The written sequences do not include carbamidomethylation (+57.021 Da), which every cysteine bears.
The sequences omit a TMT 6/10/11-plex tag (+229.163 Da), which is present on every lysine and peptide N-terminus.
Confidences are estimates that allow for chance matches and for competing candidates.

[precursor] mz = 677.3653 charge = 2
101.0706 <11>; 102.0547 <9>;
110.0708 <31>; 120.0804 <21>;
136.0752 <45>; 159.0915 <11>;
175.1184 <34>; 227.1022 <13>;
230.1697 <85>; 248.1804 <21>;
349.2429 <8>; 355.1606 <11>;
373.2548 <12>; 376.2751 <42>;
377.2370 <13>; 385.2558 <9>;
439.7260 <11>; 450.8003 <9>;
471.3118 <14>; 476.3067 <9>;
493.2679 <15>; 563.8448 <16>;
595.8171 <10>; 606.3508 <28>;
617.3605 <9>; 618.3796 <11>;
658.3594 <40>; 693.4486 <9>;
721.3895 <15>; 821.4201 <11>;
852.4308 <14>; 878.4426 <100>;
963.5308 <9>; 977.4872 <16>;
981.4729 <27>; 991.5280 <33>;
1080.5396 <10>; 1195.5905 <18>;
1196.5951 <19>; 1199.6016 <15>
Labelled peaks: y1 175.1184, y3 373.2548, y8 977.4872, b1 377.2370, b2 476.3067, b4 721.3895, b5 852.4308, b6 981.4729, b7 1080.5396, a1 349.2429, immonium E 102.0547, immonium F 120.0804, intact tag 230.1697
First choice: FVNMMEVVR (0.99)
Modified residues: only the fixed ones | Calculated mass: 1352.7148 Da | Share of listed intensity explained: 32% | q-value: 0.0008 | Protein match: Glutathione hydrolase (GGT1, A0ABI7Z0N0) | Taxon: Felis catus

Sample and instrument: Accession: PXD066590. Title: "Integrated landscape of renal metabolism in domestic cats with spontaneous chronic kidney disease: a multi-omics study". The material is from Felis catus. Sample details: material: kidney cortex. The protein sample was treated with trypsin for digestion. The spectra were recorded on Orbitrap Fusion Lumos.